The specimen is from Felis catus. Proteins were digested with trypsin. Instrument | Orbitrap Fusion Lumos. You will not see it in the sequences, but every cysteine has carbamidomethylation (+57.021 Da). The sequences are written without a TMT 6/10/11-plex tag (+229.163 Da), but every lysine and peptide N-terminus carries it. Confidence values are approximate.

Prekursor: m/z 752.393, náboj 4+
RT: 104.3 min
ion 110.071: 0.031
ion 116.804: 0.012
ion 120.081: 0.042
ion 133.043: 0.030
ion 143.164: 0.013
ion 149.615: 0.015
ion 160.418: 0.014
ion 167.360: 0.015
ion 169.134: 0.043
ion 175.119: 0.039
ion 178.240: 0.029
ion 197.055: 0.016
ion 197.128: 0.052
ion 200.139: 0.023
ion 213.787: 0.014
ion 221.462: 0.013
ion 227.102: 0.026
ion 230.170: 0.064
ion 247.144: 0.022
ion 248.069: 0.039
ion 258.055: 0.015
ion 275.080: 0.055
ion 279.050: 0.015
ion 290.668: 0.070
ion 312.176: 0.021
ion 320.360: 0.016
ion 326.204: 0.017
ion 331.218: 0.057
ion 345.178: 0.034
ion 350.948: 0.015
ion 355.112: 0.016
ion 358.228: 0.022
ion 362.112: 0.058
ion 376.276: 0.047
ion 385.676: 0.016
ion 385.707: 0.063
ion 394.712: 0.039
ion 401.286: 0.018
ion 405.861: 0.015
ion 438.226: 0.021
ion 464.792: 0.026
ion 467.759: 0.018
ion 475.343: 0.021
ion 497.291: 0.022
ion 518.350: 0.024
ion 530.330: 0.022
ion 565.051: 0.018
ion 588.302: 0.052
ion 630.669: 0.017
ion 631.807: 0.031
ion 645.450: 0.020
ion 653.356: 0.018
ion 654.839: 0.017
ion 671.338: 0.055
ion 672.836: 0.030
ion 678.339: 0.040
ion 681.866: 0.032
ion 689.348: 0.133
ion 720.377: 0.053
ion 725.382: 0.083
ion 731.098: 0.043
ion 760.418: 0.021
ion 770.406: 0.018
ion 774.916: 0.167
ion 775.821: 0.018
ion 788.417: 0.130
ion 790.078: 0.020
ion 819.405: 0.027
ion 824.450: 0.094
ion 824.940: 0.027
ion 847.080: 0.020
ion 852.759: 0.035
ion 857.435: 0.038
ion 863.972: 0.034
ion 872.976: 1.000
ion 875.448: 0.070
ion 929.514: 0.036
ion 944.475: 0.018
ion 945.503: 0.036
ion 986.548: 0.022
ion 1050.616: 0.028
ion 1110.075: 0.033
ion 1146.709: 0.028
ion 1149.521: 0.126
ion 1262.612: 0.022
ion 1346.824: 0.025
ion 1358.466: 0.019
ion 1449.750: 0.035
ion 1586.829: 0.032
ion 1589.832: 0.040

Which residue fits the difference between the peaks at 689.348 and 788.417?
With a residue mass of 99.068, valine (V) matches the gap of 99.069.

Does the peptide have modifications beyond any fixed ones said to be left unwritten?
No.

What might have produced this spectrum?
1. TPCTVSCNIPVVSGKECEEIIR | 99%

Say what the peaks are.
{"imm. C(cam)": 133.04, "PV-CO internal": 169.13, "y1": 175.12, "PV internal": 197.13, "tag ion": 230.17, "SC internal": 248.07, "CN internal": 275.08, "b1": 331.22, "SCN internal": 362.11, "y3": 401.29, "y4": 530.33, "b3": 588.30, "y8(2+)": 653.36, "b4-H2O": 671.34, "y9(2+)": 681.87, "b4": 689.35, "y10(2+)": 725.38, "a5": 760.42, "b5-H2O": 770.41, "y11(2+)": 774.92, "b5": 788.42, "y6": 819.41, "y12(2+)": 824.45, "b6-H2O": 857.44, "y13-H2O(2+)": 863.97, "y13(2+)": 872.98, "b6": 875.45, "y14(2+)": 929.51, "y15(2+)": 986.55, "y17(2+)": 1110.08, "b8": 1149.52, "b9": 1262.61, "y10": 1449.75}

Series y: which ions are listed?
y1, y3, y4, y6, y8, y9, y10, y11, y12, y13, y14, y15 and y17.

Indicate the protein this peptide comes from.
Fibrinogen beta chain (FGB, A0ABI7Z0Z5), residues 265 to 286.

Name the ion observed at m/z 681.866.
m/z 681.866 = y9(2+); the last 9 residues (GKECEEIIR), charge 2+.